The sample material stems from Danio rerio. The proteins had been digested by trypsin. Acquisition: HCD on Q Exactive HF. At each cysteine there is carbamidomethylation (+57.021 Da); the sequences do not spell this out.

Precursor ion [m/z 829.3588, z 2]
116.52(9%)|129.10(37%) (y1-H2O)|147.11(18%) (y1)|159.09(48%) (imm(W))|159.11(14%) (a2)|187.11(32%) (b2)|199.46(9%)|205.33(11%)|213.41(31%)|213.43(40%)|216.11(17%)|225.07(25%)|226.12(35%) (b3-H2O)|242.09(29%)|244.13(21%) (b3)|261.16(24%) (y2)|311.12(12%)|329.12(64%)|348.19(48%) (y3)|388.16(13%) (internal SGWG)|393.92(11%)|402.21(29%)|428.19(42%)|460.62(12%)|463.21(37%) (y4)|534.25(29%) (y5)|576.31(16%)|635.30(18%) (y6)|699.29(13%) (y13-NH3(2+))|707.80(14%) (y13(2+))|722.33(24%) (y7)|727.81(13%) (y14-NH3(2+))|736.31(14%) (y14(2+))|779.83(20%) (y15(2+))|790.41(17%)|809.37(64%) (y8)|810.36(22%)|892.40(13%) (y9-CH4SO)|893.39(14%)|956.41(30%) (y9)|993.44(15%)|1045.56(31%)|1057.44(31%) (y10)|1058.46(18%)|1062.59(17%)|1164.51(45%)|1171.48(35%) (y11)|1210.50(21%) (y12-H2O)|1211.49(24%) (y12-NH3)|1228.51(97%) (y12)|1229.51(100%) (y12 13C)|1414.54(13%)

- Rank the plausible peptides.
  VSGWGNTM[Oxidation]SSTADSNK [very strong, 99%]

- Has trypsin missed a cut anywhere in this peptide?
  No missed cleavages.